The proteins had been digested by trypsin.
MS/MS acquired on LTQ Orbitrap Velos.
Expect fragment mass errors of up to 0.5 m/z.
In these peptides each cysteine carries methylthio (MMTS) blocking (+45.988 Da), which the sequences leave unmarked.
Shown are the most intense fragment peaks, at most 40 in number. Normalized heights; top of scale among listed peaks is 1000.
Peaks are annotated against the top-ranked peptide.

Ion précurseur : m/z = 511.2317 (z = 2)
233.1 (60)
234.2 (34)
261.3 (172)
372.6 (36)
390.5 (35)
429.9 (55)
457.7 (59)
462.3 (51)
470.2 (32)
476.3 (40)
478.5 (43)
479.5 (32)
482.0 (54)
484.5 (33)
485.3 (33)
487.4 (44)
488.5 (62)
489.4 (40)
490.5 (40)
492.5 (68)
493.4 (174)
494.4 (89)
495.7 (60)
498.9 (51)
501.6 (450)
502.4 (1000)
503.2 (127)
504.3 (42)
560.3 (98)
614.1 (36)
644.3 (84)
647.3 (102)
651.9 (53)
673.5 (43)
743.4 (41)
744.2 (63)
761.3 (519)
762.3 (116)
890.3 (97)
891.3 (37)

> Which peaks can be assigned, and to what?
502.4 = precursor-H2O²⁺; 761.3 = y7; 261.3 = y2 or b2; 503.2 = y4; 762.3 = y7 iso1; 647.3 = y6; 560.3 = y5; 890.3 = y8; 233.1 = a2; 504.3 = y4 iso1; 891.3 = y8 iso1

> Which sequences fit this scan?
{"MENSGLENK": "90%"}

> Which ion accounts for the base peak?
What appears at m/z 502.4 is precursor-H2O²⁺, namely the whole peptide after loss of water.